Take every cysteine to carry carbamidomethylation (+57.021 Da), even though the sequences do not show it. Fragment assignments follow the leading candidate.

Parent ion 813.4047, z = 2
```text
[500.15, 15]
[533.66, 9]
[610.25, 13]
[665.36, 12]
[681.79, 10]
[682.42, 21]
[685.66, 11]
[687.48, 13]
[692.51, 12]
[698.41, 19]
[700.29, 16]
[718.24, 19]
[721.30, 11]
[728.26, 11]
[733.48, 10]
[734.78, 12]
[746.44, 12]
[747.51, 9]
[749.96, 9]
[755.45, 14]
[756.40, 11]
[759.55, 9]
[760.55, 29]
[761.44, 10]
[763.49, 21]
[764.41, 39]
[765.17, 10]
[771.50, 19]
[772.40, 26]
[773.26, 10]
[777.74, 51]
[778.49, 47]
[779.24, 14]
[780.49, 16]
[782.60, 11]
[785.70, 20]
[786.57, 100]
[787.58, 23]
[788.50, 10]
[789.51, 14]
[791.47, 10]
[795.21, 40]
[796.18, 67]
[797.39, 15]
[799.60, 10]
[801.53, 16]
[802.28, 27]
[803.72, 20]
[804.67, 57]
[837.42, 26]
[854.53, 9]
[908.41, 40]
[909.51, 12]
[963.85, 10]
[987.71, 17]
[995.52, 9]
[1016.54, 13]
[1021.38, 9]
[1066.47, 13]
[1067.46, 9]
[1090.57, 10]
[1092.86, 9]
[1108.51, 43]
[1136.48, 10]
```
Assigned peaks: y5 at 610.25, y7 +NI at 837.42, y8 +A at 908.41, y9 +L at 1021.38, y10 +S at 1108.51, b7 at 718.24, b8 +A at 789.51, b10 +NI at 1016.54, b5-H2O at 500.15, b7-H2O at 700.29, precursor-H2O(2+) at 804.67, y8 isotope at 909.51
Possible sequences:
* DTTTVSLANINSDFK: 0.90
Modified residues: none | Chemical formula: C69H112N18O27 | Mass error: +0.3 ppm | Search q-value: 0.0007 | Measured neutral mass: 1624.795 Da | Order not fixed by the main ion series: D1-V5, N9-I10, N11-K15

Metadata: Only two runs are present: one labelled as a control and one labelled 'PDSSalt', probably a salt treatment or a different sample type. The sample was digested using trypsin. The method of fragmentation was CID. Fragment masses are of low resolution, good to about 0.5 m/z.